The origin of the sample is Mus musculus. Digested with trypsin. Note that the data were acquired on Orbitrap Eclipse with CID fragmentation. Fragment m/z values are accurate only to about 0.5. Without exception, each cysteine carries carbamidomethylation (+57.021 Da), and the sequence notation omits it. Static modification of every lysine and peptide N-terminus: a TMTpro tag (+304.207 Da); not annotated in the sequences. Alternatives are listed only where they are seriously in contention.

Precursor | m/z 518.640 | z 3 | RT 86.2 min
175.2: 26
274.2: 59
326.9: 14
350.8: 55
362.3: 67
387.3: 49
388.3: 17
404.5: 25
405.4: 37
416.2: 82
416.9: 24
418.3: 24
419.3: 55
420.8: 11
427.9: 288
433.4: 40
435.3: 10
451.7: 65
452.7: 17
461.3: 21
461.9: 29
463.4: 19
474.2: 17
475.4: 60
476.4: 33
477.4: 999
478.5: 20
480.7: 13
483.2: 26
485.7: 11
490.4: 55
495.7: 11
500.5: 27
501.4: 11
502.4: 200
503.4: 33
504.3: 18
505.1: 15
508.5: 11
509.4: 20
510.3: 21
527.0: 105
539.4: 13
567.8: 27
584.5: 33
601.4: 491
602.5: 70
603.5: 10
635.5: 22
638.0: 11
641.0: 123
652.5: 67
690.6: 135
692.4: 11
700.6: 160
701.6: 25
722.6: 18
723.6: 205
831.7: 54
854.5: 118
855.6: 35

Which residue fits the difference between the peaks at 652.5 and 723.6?
A difference of 71.1 is observed; it matches alanine (A), residue mass 71.0.

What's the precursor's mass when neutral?
It comes to 1552.898 Da, via (m/z − 1.00728) × 3.

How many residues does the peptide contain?
The peptide has 11 residues.

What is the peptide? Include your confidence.
SFLAMVVDIVR
Confidence: 99%

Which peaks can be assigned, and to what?
ion	m/z
y1	175.2
y2	274.2
y3	387.3
y4	502.4
y5	601.4
y6	700.6
y6^2	350.8
y7^2	416.2
y8^2	451.7
b3	652.5
b4	723.6
b5	854.5
b5^2	427.9
b6^2	477.4
b7^2	527.0
b9^2	641.0
b10^2	690.6
y3 M+1	388.3
y4 M+1	503.4
y5 M+1	602.5
y6 M+1	701.6
b5 M+1	855.6

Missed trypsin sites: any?
Zero missed sites.

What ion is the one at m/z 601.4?
Peak at m/z 601.4, assigned y5: the last 5 residues (VDIVR), charge 1+.

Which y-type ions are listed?
y1, y2, y3, y4, y5, y6, y7 and y8.